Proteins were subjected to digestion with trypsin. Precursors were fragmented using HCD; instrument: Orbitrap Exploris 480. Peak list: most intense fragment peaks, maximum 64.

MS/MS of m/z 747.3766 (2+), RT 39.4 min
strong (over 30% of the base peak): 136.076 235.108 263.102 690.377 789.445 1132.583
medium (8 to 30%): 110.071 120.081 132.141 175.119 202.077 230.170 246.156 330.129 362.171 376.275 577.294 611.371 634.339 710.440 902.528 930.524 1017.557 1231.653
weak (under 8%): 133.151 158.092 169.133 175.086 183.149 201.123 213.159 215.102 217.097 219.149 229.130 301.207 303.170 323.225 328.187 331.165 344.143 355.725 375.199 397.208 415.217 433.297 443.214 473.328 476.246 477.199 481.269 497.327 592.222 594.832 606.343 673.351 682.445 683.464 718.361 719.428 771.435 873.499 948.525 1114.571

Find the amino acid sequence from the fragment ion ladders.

Given a precursor m/z of 747.3766 and a charge of 2+, the neutral mass equals 1492.739 Da.

The y-ion series, read from the C-terminus, with a start of 19.018 (water plus a proton):
y1 175.119: +156.101 = R
y2 246.156: +71.037 = A
y3 375.199: +129.043 = E
y4 476.246: +101.047 = T
y5 577.294: +101.048 = T
y6 690.377: +113.083 = L/I
y7 789.445: +99.068 = V
y8 902.528: +113.083 = L/I
y9 1017.557: +115.029 = D
y10 1132.583: +115.026 = D
y11 1231.653: +99.070 = V
Step from the last y ion to MH+: 262.09 = a gap (could be D + F, or M + M, in either order)

The b series is read from the N-terminus and starts from a proton (1.007):
b2 263.102: +262.095 = a gap (could be D + F, or M + M, in either order)
b3 362.171: +99.069 = V
b4 477.199: +115.028 = D
b5 592.222: +115.023 = D

Together the steps give [262.095]VDDLVLTTEAR, with each open stretch written as its mass. Mass does not tell L from I, so L stands for either.

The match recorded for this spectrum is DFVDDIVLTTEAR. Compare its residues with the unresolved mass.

The gap of 262.095 is DF, calculated 262.095.
Whole peptide: calculated 1492.741 Da, measured 1492.739.

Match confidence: firm
Ion assignments: 175.119 -> y1+ +R, 246.156 -> y2+ +A, 375.199 -> y3+ +E, 476.246 -> y4+ +T, 577.294 -> y5+ +T, 690.377 -> y6+ +L, 789.445 -> y7+ +V, 902.528 -> y8+ +I, 1017.557 -> y9+ +D, 1132.583 -> y10+ +D, 1231.653 -> y11+ +V, 263.102 -> b2+ +DF, 362.171 -> b3+ +V, 477.199 -> b4+ +D, 592.222 -> b5+ +D, 158.092 -> y1-NH3+, 229.130 -> y2-NH3+, 673.351 -> y6-NH3+, 771.435 -> y7-H2O+, 1114.571 -> y10-H2O+, 235.108 -> a2+, 213.159 -> internal-IV, 215.102 -> internal-VD, 328.187 -> internal-DIV, 330.129 -> internal-VDD, 344.143 -> internal-DDI, 443.214 -> internal-VDDI, 120.081 -> imm. F